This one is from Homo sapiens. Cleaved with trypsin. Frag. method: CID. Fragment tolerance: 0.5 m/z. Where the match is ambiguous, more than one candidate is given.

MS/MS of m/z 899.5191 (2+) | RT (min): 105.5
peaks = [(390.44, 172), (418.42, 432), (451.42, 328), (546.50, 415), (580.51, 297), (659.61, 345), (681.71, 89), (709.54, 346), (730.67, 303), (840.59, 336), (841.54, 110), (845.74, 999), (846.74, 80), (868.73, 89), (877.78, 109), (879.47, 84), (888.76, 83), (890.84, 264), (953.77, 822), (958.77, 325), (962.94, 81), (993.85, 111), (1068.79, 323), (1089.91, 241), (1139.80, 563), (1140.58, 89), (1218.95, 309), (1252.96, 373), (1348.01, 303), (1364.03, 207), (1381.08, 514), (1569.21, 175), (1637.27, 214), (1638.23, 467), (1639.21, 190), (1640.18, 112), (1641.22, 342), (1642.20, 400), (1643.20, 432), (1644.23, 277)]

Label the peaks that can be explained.
451.42 is y1 | 580.51 is y2 | 709.54 is y3 | 840.59 is y4 | 953.77 is y5 | 1068.79 is y6 | 1139.80 is y7 | 1252.96 is y8 | 1381.08 is y9 | 418.42 is b1 | 546.50 is b2 | 659.61 is b3 | 730.67 is b4 | 845.74 is b5 | 958.77 is b6 | 1089.91 is b7 | 1218.95 is b8 | 1348.01 is b9 | 390.44 is a1 | 890.84 is precursor-H2O++ | 841.54 is y4 isotope | 846.74 is b5 isotope

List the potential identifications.
- [TMTpro]-IQIADLMEEK[TMTpro] (high)